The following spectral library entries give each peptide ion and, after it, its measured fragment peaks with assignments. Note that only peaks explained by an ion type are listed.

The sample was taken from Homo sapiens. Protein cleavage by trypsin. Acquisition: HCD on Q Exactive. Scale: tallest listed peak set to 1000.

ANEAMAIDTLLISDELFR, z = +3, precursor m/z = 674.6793
104.053  58 immonium M; 120.081  190 immonium F; 169.060  155 b2-NH3; 175.119  234 y1
186.087  202 b2; 201.086  66 int EA; 215.137  93 int TL; 217.080  87 int DT
298.103  87 b3-NH3; 305.159  131 y2-NH3; 315.128  137 b3; 322.187  132 y2
369.141  99 b4-NH3; 386.166  139 b4; 435.270  91 y3; 564.313  360 y4
571.218  91 b6-NH3; 588.243  111 b6; 679.342  228 y5; 701.321  74 b7
766.372  1000 y6; 861.444  68 y7-H2O; 862.424  82 y7-NH3; 879.453  667 y7
899.392  122 b9-H2O; 992.539  365 y8
Confidence: 99%

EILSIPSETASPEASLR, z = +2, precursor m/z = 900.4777
102.055  24 a1; 157.097  19 int PS-CO; 173.128  50 int LS-CO; 175.119  50 y1
183.113  96 int LS-H2O; 185.092  25 int PS; 201.123  59 int LS; 215.139  201 a2
217.082  16 int SE; 225.123  30 b2-H2O; 227.103  27 int PE; 243.134  237 b2
288.202  23 y2; 296.125  18 int PSE-H2O; 314.135  23 int PSE; 338.207  57 b3-H2O
356.218  67 b3; 415.184  17 int PSET; 425.239  332 b4-H2O; 443.250  109 b4
446.272  40 y4; 538.324  41 b5-H2O; 622.809  54 y12 2+; 655.345  15 y6-NH3
672.369  76 y6; 759.403  59 y7; 931.482  74 y9; 1060.524  25 y10
1147.557  47 y11; 1226.605  43 y12-H2O; 1244.612  1000 y12; 1357.697  39 y13
1444.731  48 y14
Confidence: 99%

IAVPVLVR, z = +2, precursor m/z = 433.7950
143.117  29 int AV-CO; 157.133  256 a2; 158.092  19 y1-NH3; 169.133  119 int VP-CO
171.113  12 int AV; 175.119  140 y1; 185.128  631 b2; 197.128  107 int VP
213.160  28 int VL; 257.160  24 y2-NH3; 274.187  24 y2; 284.197  21 b3
292.200  231 y5 2+; 310.212  87 int PVL; 341.735  14 y6 2+; 370.244  42 y3-NH3
387.271  149 y3; 409.280  24 int VPVL; 486.340  121 y4; 566.366  47 y5-NH3
583.392  1000 y5; 682.461  154 y6; 753.498  144 y7
Confidence: 99%